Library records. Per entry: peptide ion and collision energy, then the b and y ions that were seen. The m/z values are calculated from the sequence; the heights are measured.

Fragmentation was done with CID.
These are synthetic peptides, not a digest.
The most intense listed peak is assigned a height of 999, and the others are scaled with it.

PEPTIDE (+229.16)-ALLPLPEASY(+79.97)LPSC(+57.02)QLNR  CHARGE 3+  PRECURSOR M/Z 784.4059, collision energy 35
(289.162;50) "y2";(301.207;10) "b1";(389.187;10) "y6(2+)";(402.246;30) "y3";(414.291;30) "b2";(437.714;160) "y7(2+)";(494.256;350) "y8(2+)";(527.375;180) "b3";(530.305;110) "y4";(615.771;60) "y9(2+)";
(624.428;30) "b4";(659.286;100) "y10(2+)";(690.335;110) "y5";(694.805;100) "y11(2+)";(737.512;799) "b5";(759.326;80) "y12(2+)";(777.367;60) "y6";(807.853;360) "y13(2+)";(834.565;30) "b6";(874.420;999) "y7";
(963.608;130) "b7";(969.463;50) "y16(2+)";(987.504;370) "y8";(1026.005;20) "y17(2+)";(1034.645;370) "b8";(1121.677;30) "b9";(1230.534;70) "y9";(1317.566;60) "y10";(1364.706;110) "b10";(1388.603;20) "y11";
(1477.791;90) "b11"

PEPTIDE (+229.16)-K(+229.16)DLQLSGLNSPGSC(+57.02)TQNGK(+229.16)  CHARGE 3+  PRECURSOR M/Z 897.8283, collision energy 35
(351.731;150) "b2(2+)";(376.276;70) "y1";(408.273;30) "b3(2+)";(433.297;120) "y2";(472.302;80) "b4(2+)";(512.258;10) "y7(2+)";(528.845;140) "b5(2+)";(547.340;170) "y3";(572.361;150) "b6(2+)";(587.428;20) "b1";
(589.295;609) "y9(2+)";(600.871;220) "b7(2+)";(632.811;160) "y10(2+)";(657.413;380) "b8(2+)";(675.399;110) "y4";(689.833;40) "y11(2+)";(702.455;60) "b2";(714.435;350) "b9(2+)";(757.951;999) "b10(2+)";(774.885;40) "y13(2+)";
(776.446;140) "y5";(806.477;20) "b11(2+)";(815.539;40) "b3";(818.402;30) "y14(2+)";(834.988;90) "b12(2+)";(878.504;100) "b13(2+)";(936.477;110) "y6";(943.598;60) "b4";(958.519;100) "b14(2+)";(995.515;20) "y17(2+)";
(1009.043;30) "b15(2+)";(1023.509;80) "y7";(1053.028;20) "y18(2+)";(1056.682;80) "b5";(1073.072;120) "b16(2+)";(1080.531;90) "y8";(1130.094;110) "b17(2+)";(1143.714;60) "b6";(1158.604;20) "b18(2+)";(1177.583;609) "y9";
(1200.735;30) "b7";(1264.615;150) "y10";(1313.819;110) "b8";(1378.658;110) "y11";(1427.862;130) "b9";(1514.894;170) "b10";(1548.764;20) "y13";(1635.796;20) "y14";(1990.022;10) "y17"

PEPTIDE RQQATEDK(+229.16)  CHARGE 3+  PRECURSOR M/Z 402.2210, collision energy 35
(242.635;100) "b4(2+)";(246.155;250) "y2(2+)";(293.159;649) "b5(2+)";(310.676;350) "y3(2+)";(357.680;599) "b6(2+)";(361.200;350) "y4(2+)";(376.276;500) "y1";(413.226;100) "b3";(415.194;350) "b7(2+)";(460.748;150) "y6(2+)";
(484.263;400) "b4";(491.303;999) "y2";(524.777;100) "y7(2+)";(585.310;300) "b5";(620.345;400) "y3";(714.353;50) "b6"

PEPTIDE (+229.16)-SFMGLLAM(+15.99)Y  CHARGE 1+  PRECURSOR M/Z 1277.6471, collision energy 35
(464.271;60) "b2";(595.311;150) "b3";(652.333;240) "b4";(765.417;599) "b5";(814.384;10) "y7";(878.501;869) "b6";(949.538;999) "b7";(961.452;20) "y8";(1096.573;380) "b8"

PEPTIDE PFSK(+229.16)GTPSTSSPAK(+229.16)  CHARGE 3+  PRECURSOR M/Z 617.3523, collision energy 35
(245.128;10) "b2";(272.686;90) "y3(2+)";(316.202;20) "y4(2+)";(332.160;20) "b3";(345.213;60) "b4(2+)";(373.724;20) "b5(2+)";(376.276;110) "y1";(410.242;20) "y6(2+)";(424.247;210) "b6(2+)";(447.313;90) "y2";
(472.774;20) "b7(2+)";(502.285;230) "y8(2+)";(516.290;50) "b8(2+)";(544.366;999) "y3";(552.809;10) "y9(2+)";(566.814;80) "b9(2+)";(581.319;30) "y10(2+)";(610.330;20) "b10(2+)";(631.398;280) "y4";(653.846;230) "b11(2+)";
(689.418;40) "b4";(702.372;20) "b12(2+)";(718.430;190) "y5";(737.891;20) "b13(2+)";(746.440;20) "b5";(759.948;10) "y11(2+)";(803.464;160) "y12(2+)";(819.477;100) "y6";(847.488;310) "b6";(876.998;10) "y13(2+)";
(906.509;40) "y7";(1003.562;250) "y8";(1306.684;20) "b11"

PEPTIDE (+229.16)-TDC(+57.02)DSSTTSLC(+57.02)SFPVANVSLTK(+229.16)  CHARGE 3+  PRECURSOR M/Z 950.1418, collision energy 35
(376.276;155) "y1";(477.323;241) "y2";(481.298;52) "y7(2+)";(579.358;293) "y9(2+)";(590.407;121) "y3";(652.892;52) "y10(2+)";(677.440;723) "y4";(696.408;34) "y11(2+)";(721.302;52) "b4";(776.508;189) "y5";
(808.334;52) "b5";(832.966;17) "y13(2+)";(876.482;52) "y14(2+)";(890.551;258) "y6";(895.366;86) "b6";(927.006;34) "y15(2+)";(961.588;172) "y7";(996.414;86) "b7";(1060.656;34) "y8";(1097.462;138) "b8";
(1122.075;69) "y19(2+)";(1157.709;999) "y9";(1184.494;69) "b9";(1297.578;207) "b10";(1304.778;52) "y10";(1391.810;34) "y11";(1457.609;69) "b11";(1544.641;34) "b12";(1551.840;34) "y12";(1691.709;258) "b13";
(1887.830;17) "b15"

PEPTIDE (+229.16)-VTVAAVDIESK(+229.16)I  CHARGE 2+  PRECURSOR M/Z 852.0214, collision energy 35
(329.239;260) "b1";(430.286;330) "b2";(489.360;100) "y2";(529.355;390) "b3";(576.392;440) "y3";(587.848;10) "y9(2+)";(600.392;549) "b4";(671.429;579) "b5";(687.906;150) "y11(2+)";(705.434;290) "y4";
(770.497;410) "b6";(786.474;999) "b11(2+)";(818.518;859) "y5";(885.524;739) "b7";(933.545;500) "y6";(998.608;170) "b8";(1032.614;380) "y7";(1103.651;440) "y8";(1127.651;250) "b9";(1174.688;539) "y9";
(1214.683;50) "b10";(1273.756;160) "y10";(1374.804;420) "y11"

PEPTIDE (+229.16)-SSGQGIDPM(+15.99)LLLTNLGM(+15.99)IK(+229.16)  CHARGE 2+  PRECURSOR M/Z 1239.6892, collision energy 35
(376.276;23) "y1";(589.314;45) "b4";(646.336;45) "b5";(693.417;23) "y4";(759.420;91) "b6";(874.447;999) "b7";(920.544;45) "y6";(1021.591;45) "y7";(1134.675;68) "y8";(1344.703;45) "b11";
(1457.787;45) "b12";(1604.932;500) "y12";(1672.878;23) "b14";(1719.959;45) "y13";(1785.962;23) "b15"

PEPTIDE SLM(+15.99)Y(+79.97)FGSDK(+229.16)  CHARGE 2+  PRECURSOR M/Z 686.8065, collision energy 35
(348.159;30) "b3";(376.276;230) "y1";(391.716;20) "y5(2+)";(491.303;150) "y2";(578.335;190) "y3";(586.748;999) "y7(2+)";(591.188;340) "b4";(635.356;659) "y4";(643.290;60) "y8(2+)";(738.257;340) "b5";
(782.425;549) "y5";(795.278;100) "b6";(882.310;60) "b7";(997.337;130) "b8";(1025.454;270) "y6";(1172.490;30) "y7"

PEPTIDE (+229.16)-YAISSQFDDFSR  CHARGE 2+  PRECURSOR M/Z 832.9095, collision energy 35
(393.234;448) "b1";(409.219;861) "y3";(464.271;723) "b2";(524.246;861) "y4";(577.355;620) "b3";(639.273;69) "y5";(664.387;344) "b4";(751.419;138) "b5";(786.342;138) "y6";(879.477;344) "b6";
(914.400;69) "y7";(1001.432;241) "y8";(1026.546;207) "b7";(1088.464;792) "y9";(1141.573;999) "b8";(1201.548;448) "y10";(1256.600;930) "b9";(1272.585;517) "y11";(1403.668;69) "b10";(1490.700;103) "b11"

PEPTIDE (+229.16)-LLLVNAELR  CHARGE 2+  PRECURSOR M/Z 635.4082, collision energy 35
(288.203;789) "y2";(343.254;290) "b1";(417.246;20) "y3";(456.338;260) "b2";(488.283;40) "y4";(569.422;300) "b3";(602.326;90) "y5";(668.491;240) "b4";(701.394;180) "y6";(782.534;130) "b5";
(814.478;250) "y7";(853.571;130) "b6";(927.562;410) "y8";(982.613;999) "b7";(1095.698;140) "b8"

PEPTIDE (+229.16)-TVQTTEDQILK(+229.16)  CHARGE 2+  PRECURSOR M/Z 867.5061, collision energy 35
(331.218;140) "b1";(376.276;360) "y1";(430.286;200) "b2";(489.360;330) "y2";(558.345;300) "b3";(602.444;130) "y3";(659.393;160) "b4";(730.502;849) "y4";(760.440;140) "b5";(845.529;689) "y5";
(889.483;170) "b6";(974.572;160) "y6";(1004.510;999) "b7";(1075.620;250) "y7";(1132.568;230) "b8";(1176.667;310) "y8";(1245.652;300) "b9";(1304.726;190) "y9";(1358.736;320) "b10";(1403.794;150) "y10"

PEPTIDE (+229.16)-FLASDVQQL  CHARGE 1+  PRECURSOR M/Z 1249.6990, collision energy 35
(377.239;50) "b1";(490.323;130) "b2";(561.360;170) "b3";(648.392;90) "b4";(763.419;999) "b5";(862.487;519) "b6";(873.468;30) "y8";(990.546;599) "b7";(1118.604;669) "b8"